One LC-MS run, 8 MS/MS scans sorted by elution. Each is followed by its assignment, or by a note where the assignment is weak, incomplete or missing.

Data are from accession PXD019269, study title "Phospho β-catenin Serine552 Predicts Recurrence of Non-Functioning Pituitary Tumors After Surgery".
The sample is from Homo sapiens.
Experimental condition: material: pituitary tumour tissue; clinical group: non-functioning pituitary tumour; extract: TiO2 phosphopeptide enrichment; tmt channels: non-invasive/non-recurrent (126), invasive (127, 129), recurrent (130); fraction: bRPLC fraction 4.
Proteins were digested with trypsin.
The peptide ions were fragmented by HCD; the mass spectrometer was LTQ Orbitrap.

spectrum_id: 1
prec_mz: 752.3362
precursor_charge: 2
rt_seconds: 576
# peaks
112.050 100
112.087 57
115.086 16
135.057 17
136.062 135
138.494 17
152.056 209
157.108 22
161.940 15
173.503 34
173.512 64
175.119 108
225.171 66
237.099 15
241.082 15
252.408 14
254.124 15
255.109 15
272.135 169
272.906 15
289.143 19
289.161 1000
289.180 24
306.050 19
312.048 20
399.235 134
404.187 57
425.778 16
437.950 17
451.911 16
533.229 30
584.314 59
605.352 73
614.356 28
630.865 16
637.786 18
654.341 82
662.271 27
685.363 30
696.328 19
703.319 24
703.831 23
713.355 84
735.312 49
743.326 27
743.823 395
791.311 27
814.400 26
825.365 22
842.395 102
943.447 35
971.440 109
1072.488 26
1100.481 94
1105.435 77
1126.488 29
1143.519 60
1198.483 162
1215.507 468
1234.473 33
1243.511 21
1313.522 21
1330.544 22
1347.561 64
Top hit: RLEGQEEEEDNR
Chance of being right: 99%
Not ruled out: none found
Chemical formula: C58H94N20O27
Monoisotopic mass: 1502.6597 Da
Protein match: Chromogranin-A (CHGA, P10645)
Precursor neutral mass: 1502.658 Da
Order not shown by the fragments: G4-Q5
Peak annotations: 175.119 (y(1) +R) | 289.161 (y(2) +N) | 404.187 (y(3) +D) | 533.229 (y(4) +E) | 662.271 (y(5) +E) | 791.311 (y(6) +E) | 1105.435 (y(9) +GQE) | 1234.473 (y(10) +E) | 1347.561 (y(11) +L) | 399.235 (b(3) +RLE) | 584.314 (b(5) +GQ) | 713.355 (b(6) +E) | 842.395 (b(7) +E) | 971.440 (b(8) +E) | 1100.481 (b(9) +E) | 1215.507 (b(10) +D) | 157.108 (y(1)-18) | 272.135 (y(2)-17) | 1330.544 (y(11)-17) | 696.328 (b(6)-17) | 825.365 (b(7)-17) | 1198.483 (b(10)-17) | 685.363 (a(6)) | 814.400 (a(7)) | 943.447 (a(8)) | 1072.488 (a(9)) | 743.326 (parent-18^2+) | 743.823 (parent-17^2+) | 112.087 (imm. R-17)

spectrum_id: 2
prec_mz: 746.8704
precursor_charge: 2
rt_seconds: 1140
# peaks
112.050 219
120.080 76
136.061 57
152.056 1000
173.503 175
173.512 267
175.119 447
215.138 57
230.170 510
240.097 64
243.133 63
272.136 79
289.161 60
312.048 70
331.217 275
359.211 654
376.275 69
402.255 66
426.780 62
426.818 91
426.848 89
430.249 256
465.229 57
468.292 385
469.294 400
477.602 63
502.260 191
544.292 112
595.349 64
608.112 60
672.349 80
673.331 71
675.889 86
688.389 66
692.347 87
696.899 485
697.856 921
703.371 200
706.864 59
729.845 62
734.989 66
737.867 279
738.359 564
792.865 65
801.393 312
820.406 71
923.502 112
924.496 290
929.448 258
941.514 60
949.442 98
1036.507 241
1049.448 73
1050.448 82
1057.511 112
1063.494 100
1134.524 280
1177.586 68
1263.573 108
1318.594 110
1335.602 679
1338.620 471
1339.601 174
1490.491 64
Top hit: (+229.16)-EANQ(+0.98)QQQFNR
Chance of being right: 85%
Not ruled out: (+229.16)-EANQQ(+0.98)QQFNR (15%)
Localization is not certain.
Chemical formula: C59[13C]4H98N19[15N]O22
Monoisotopic mass: 1491.7269 Da
Protein match: Spectrin alpha chain, non-erythrocytic 1 (SPTAN1, Q13813)
Precursor neutral mass: 1491.726 Da
Order not shown by the fragments: none
Peak annotations for the leading candidate: 175.119 (y(1) +R) | 289.161 (y(2) +N) | 692.347 (y(5) +QQF) | 820.406 (y(6) +Q) | 949.442 (y(7) +Q(+0.98)) | 1063.494 (y(8) +N) | 1134.524 (y(9) +A) | 359.211 (b(1) +(+229.16)-E) | 430.249 (b(2) +A) | 544.292 (b(3) +N) | 673.331 (b(4) +Q(+0.98)) | 801.393 (b(5) +Q) | 929.448 (b(6) +Q) | 1057.511 (b(7) +Q) | 272.136 (y(2)-17) | 331.217 (a(1)) | 402.255 (a(2)) | 737.867 (parent-18^2+) | 738.359 (parent-17^2+) | 120.080 (imm. F) | 230.170 (intact tag)

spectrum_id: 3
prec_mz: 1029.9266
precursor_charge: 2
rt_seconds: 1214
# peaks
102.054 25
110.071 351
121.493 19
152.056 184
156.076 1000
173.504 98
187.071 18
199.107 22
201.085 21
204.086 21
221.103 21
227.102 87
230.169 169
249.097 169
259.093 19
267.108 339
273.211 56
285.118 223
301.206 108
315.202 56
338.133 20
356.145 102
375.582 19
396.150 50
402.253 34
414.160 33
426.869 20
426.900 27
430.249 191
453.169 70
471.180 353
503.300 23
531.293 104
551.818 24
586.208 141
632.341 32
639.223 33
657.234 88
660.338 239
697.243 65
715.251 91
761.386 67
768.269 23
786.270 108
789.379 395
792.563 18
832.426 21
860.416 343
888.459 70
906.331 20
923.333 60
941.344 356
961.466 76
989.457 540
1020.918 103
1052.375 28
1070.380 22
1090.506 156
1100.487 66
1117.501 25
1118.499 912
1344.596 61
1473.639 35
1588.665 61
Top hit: (+229.16)-AETEEAEEPEEDGEEH
Chance of being right: 99%
Not ruled out: none found
Chemical formula: C80[13C]4H124N19[15N]O40
Monoisotopic mass: 2057.8388 Da
Protein match: Microtubule-associated protein 1B (MAP1B, P46821)
Precursor neutral mass: 2057.839 Da
Order not shown by the fragments: P9-E10
Peak annotations: 156.076 (y(1) +H) | 285.118 (y(2) +E) | 414.160 (y(3) +E) | 471.180 (y(4) +G) | 586.208 (y(5) +D) | 715.251 (y(6) +E) | 941.344 (y(8) +PE) | 1070.380 (y(9) +E) | 301.206 (b(1) +(+229.16)-A) | 430.249 (b(2) +E) | 531.293 (b(3) +T) | 660.338 (b(4) +E) | 789.379 (b(5) +E) | 860.416 (b(6) +A) | 989.457 (b(7) +E) | 1118.499 (b(8) +E) | 1344.596 (b(10) +PE) | 1473.639 (b(11) +E) | 1588.665 (b(12) +D) | 267.108 (y(2)-18) | 396.150 (y(3)-18) | 453.169 (y(4)-18) | 697.243 (y(6)-18) | 923.333 (y(8)-18) | 1052.375 (y(9)-18) | 1100.487 (b(8)-18) | 273.211 (a(1)) | 402.253 (a(2)) | 503.300 (a(3)) | 632.341 (a(4)) | 761.386 (a(5)) | 832.426 (a(6)) | 961.466 (a(7)) | 1090.506 (a(8)) | 1020.918 (parent-18^2+) | 187.071 (internal GE) | 199.107 (internal EP-28) | 201.085 (internal EA) | 227.102 (internal EP) | 259.093 (internal EE) | 338.133 (internal EEP-18) | 356.145 (internal EEP) | 657.234 (internal PEEDGE) | 102.054 (imm. E) | 110.071 (imm. H) | 230.169 (intact tag)

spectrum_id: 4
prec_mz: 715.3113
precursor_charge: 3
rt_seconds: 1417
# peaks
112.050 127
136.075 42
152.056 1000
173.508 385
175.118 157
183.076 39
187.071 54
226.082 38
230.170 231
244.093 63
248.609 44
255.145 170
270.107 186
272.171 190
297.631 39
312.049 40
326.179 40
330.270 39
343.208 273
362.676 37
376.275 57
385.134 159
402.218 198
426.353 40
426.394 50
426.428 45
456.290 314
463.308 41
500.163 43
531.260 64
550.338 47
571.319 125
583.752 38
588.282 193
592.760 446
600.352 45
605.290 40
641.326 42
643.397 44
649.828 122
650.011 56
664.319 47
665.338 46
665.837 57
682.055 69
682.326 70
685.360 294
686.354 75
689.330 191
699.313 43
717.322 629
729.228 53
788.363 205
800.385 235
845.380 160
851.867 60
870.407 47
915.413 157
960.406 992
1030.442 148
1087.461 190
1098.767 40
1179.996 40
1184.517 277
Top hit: (+229.16)-GDEGEAGDPGDDN(+0.98)NDIAPR
Chance of being right: 70%
Not ruled out: (+229.16)-GDEGEAGDPGDDNN(+0.98)DIAPR (25%)
Localization is not certain.
Protein match: Collagen alpha-1(VI) chain (COL6A1, P12109)
Precursor neutral mass: 2142.912 Da
Peak annotations for the leading candidate: 175.118 (y(1) +R) | 272.171 (y(2) +P) | 343.208 (y(3) +A) | 456.290 (y(4) +I) | 571.319 (y(5) +D) | 685.360 (y(6) +N) | 800.385 (y(7) +N(+0.98)) | 915.413 (y(8) +D) | 1030.442 (y(9) +D) | 1087.461 (y(10) +G) | 1184.517 (y(11) +P) | 592.760 (y(11)^2+) | 402.218 (b(2) +(+229.16)-GD) | 531.260 (b(3) +E) | 588.282 (b(4) +G) | 717.322 (b(5) +E) | 788.363 (b(6) +A) | 845.380 (b(7) +G) | 960.406 (b(8) +D) | 255.145 (y(2)-17) | 326.179 (y(3)-17) | 583.752 (y(11)-18^2+) | 699.313 (b(5)-18) | 689.330 (a(5)) | 187.071 (internal EG) | 244.093 (internal AGD) | 270.107 (internal GDP) | 385.134 (internal DPGD) | 500.163 (internal PGDDN(+0.98)) | 230.170 (intact tag)

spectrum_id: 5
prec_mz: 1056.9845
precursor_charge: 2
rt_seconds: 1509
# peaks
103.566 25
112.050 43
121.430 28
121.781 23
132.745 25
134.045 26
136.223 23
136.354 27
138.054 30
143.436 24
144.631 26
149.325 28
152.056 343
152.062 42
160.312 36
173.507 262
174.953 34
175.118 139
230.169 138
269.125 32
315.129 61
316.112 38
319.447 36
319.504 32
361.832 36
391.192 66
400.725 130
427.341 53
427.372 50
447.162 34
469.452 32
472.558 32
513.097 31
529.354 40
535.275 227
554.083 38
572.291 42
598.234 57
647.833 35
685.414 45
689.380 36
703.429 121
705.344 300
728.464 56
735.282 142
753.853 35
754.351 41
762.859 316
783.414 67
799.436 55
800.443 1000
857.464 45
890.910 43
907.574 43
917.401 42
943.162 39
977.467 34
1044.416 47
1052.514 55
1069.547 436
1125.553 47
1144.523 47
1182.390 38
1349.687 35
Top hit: (+229.16)-LREGDGPDGPADDGAGAQAD
Chance of being right: 90%
Not ruled out: none found
Chemical formula: C82[13C]4H134N25[15N]O36
Monoisotopic mass: 2111.9559 Da
Protein match: Pro-opiomelanocortin (POMC, P01189)
Precursor neutral mass: 2111.954 Da
Order not shown by the fragments: L1-G4, P7-D8, G9-A11, G14-A17, Q18-A19
Peak annotations: 134.045 (y(1) +D) | 1044.416 (y(12)) | 685.414 (b(4)) | 800.443 (b(5) +D) | 857.464 (b(6) +G) | 1069.547 (b(8) +PD) | 647.833 (b(11)^2+ +GPA) | 705.344 (b(12)^2+ +D) | 762.859 (b(13)^2+ +D) | 890.910 (b(17)^2+) | 315.129 (y(3)-18) | 316.112 (y(3)-17) | 783.414 (b(5)-17) | 1052.514 (b(8)-17) | 753.853 (b(13)-18^2+) | 754.351 (b(13)-17^2+) | 230.169 (intact tag)

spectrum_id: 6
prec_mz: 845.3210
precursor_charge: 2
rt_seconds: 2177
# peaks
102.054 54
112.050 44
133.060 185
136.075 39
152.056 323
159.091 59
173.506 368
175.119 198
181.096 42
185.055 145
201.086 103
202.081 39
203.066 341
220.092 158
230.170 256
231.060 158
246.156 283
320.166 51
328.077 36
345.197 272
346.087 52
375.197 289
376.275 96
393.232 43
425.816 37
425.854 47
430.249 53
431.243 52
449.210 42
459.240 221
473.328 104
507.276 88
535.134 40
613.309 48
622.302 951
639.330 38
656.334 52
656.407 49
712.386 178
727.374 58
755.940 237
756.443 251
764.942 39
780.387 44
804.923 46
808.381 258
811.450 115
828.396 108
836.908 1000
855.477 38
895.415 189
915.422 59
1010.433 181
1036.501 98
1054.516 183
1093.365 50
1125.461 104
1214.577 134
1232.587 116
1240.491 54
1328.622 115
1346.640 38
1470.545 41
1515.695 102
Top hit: (+229.16)-YNDWSDDDDDSN
Chance of being right: 99%
Not ruled out: none found
Chemical formula: C66[13C]4H93N16[15N]O32
Monoisotopic mass: 1688.6277 Da
Protein match: Armadillo repeat-containing X-linked protein 3 (ARMCX3, Q9UH62)
Precursor neutral mass: 1688.627 Da
Order not shown by the fragments: none
Peak annotations: 133.060 (y(1) +N) | 220.092 (y(2) +S) | 393.232 (b(1) +(+229.16)-Y) | 507.276 (b(2) +N) | 622.302 (b(3) +D) | 808.381 (b(4) +W) | 895.415 (b(5) +S) | 1010.433 (b(6) +D) | 1125.461 (b(7) +D) | 1240.491 (b(8) +D) | 1470.545 (b(10) +DD) | 202.081 (y(2)-18) | 203.066 (y(2)-17) | 780.387 (a(4)) | 346.087 (internal DDD) | 136.075 (imm. Y) | 159.091 (imm. W) | 230.170 (intact tag)

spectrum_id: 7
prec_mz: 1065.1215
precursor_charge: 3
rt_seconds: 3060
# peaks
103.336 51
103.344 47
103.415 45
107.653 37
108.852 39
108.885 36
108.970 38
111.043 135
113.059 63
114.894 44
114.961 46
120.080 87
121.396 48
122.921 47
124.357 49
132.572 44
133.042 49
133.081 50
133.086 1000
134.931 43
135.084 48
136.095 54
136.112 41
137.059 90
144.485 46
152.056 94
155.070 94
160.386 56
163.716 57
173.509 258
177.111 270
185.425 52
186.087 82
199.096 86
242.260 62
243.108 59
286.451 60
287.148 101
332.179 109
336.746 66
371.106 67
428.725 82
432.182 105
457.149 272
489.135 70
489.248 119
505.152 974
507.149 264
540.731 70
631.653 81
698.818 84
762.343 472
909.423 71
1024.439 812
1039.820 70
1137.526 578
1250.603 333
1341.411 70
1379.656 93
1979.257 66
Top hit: (+229.16)-GSDASDFDLLETQSAC(+57.02)SDTSESSAAGGQGN
Chance of being right: 90%
Not ruled out: none found
Chemical formula: C123[13C]4H198N35[15N]O58S
Monoisotopic mass: 3192.3476 Da
Protein match: Microtubule-actin cross-linking factor 1, isoforms 6/7 (MACF1, O94854)
Precursor neutral mass: 3192.343 Da
Order not shown by the fragments: G1-D3, A4-D6, T12-A25, G26-N30
Peak annotations: 432.182 (y(5)) | 489.248 (b(3) +(+229.16)-GSD) | 762.343 (b(6) +ASD) | 909.423 (b(7) +F) | 1024.439 (b(8) +D) | 1137.526 (b(9) +L) | 1250.603 (b(10) +L) | 1379.656 (b(11) +E) | 186.087 (internal AGG) | 243.108 (internal GGQ) | 120.080 (imm. F) | 133.042 (imm. C(cam))

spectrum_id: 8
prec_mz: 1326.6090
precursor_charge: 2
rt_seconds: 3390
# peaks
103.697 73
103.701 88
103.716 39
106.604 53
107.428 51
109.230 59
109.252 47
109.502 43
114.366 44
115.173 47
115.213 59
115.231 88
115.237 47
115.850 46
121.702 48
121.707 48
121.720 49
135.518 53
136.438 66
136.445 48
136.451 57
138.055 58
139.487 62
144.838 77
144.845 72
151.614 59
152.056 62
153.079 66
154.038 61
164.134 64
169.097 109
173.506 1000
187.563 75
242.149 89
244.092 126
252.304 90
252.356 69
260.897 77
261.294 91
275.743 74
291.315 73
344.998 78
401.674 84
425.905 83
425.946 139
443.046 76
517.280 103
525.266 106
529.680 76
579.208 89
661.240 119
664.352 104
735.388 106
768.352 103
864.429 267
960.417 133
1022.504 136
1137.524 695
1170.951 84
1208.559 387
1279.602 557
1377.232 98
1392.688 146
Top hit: (+229.16)-GTEFAESADAALQGDPALQDAGDSS
Chance of being right: 90%
Not ruled out: none found
Chemical formula: C107[13C]4H171N28[15N]O46
Monoisotopic mass: 2651.2038 Da
Protein match: Glycophorin-C (GYPC, P04921)
Precursor neutral mass: 2651.203 Da
Order not shown by the fragments: G1-E3, S7-A8, Q13-D15, P16-S25
Peak annotations: 960.417 (y(10)) | 517.280 (b(3) +(+229.16)-GTE) | 664.352 (b(4) +F) | 735.388 (b(5) +A) | 864.429 (b(6) +E) | 1022.504 (b(8) +SA) | 1137.524 (b(9) +D) | 1208.559 (b(10) +A) | 1279.602 (b(11) +A) | 1392.688 (b(12) +L) | 661.240 (y(7)-18) | 244.092 (internal DAG) | 525.266 (internal PALQD)